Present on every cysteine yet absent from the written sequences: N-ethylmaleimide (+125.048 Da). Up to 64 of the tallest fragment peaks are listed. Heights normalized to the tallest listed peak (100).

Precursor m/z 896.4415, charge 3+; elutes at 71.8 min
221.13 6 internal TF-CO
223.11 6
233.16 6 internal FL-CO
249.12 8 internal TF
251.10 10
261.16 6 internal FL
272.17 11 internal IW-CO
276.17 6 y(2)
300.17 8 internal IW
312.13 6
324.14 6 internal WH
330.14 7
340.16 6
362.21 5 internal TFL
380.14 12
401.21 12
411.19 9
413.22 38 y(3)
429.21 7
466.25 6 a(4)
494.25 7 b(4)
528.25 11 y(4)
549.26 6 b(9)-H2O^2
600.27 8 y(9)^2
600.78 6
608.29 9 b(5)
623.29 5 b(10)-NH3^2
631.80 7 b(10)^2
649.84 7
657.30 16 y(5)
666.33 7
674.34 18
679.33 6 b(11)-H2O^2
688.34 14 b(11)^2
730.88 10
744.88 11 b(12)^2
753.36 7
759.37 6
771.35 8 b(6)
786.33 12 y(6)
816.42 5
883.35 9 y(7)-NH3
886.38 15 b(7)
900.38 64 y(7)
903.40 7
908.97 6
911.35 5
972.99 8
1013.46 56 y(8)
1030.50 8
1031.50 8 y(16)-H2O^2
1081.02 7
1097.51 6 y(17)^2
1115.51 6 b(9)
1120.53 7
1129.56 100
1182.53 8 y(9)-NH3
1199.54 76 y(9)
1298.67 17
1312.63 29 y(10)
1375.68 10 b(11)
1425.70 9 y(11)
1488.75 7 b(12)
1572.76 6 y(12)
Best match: GIWHNYDKTFLIWINEEDHTR
Est. probability: 99%
Other contenders: none found
Protein: Creatine kinase S-type, mitochondrial (Ckmt2, P09605)
Position in protein: 250-270
Neutral mass: 2686.303 Da
Order not fixed by the main ion series: G1-H4, K8-T9, T20-R21

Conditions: Biological source: Rattus norvegicus. Study of how hyperglycemia affects heart sensitivity to ischemia-reperfusion. Isolated rat hearts were perfused ex vivo with normoglycemic or hyperglycemic Krebs-Henseleit buffer and submitted to ischemia-reperfusion, and cardiac mitochondria were analysed by label-free shotgun proteomics. The sample: material: cardiac mitochondria; treatment: ex vivo ischemia-reperfusion; medium: hyperglycemic Krebs-Henseleit buffer. Cleavage enzyme: trypsin. Acquired on Q Exactive HF.